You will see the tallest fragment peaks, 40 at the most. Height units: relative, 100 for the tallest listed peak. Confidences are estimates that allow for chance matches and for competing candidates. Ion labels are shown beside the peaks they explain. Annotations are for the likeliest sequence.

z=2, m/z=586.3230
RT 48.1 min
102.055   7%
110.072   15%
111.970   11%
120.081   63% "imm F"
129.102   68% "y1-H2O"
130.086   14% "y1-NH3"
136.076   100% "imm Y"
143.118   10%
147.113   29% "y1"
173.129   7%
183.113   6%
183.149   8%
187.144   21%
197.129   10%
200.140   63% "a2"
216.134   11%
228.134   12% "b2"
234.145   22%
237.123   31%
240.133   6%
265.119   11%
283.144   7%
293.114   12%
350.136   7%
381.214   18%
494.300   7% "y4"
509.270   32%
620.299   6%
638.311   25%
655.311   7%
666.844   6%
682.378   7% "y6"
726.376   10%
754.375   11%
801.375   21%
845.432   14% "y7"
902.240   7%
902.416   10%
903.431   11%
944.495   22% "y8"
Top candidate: NIVYSTFSLK
Certainty: 95%
Mods: none
Precursor error: +2.5 ppm
Further peaks fit a co-eluting peptide: KFYESVVTYEGAFSK, 3+, precursor 585.63. Ions: 234.145 is y2, 381.214 is y3, 509.270 is y5, 638.311 is y6, 655.311 is b5, 754.375 is b6, 801.375 is y7

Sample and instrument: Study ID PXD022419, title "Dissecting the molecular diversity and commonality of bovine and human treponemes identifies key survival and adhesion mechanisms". The sample: organism: Treponema pedis; material: cell pellet. The sample was digested using trypsin. Instrument | Q Exactive.